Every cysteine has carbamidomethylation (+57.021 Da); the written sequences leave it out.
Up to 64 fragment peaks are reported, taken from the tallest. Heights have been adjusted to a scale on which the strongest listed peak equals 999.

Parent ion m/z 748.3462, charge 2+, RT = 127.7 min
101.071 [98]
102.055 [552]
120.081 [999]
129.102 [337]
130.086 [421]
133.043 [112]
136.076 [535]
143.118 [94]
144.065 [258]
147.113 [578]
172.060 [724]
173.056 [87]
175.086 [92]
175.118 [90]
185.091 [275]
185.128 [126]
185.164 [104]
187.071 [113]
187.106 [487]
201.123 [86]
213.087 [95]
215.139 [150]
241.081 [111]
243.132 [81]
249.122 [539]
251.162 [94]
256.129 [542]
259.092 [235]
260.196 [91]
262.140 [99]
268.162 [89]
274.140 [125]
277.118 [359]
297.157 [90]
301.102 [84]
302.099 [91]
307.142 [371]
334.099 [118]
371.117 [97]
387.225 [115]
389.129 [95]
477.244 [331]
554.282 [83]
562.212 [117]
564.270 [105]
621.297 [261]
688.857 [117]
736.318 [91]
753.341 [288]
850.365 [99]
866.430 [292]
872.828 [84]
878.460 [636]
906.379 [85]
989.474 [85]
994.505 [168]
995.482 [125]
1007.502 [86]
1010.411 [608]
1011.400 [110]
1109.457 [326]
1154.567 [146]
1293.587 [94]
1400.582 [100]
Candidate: TTALVCDNGSGLCK, probability 99%
Explained intensity: 33%
Backbone bonds with an ion: 10 of 13
Protein: Actin, gamma-enteric smooth muscle (ACTG2, P63267)
Observed mass: 1494.678 Da
Order not shown by the fragments: D7-N8, G11-L12
Fragment matches: 129.102 -> y1-H2O, 130.086 -> y1-NH3, 133.043 -> immonium C(cam), 147.113 -> y1, 185.091 -> b2-H2O, 256.129 -> b3-H2O, 274.140 -> b3, 307.142 -> y2, 387.225 -> b4, 477.244 -> y4, 564.270 -> y5, 621.297 -> y6, 850.365 -> y8, 1010.411 -> y9, 1109.457 -> y10, 1293.587 -> y12

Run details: This one is from Homo sapiens. These are HCD spectra.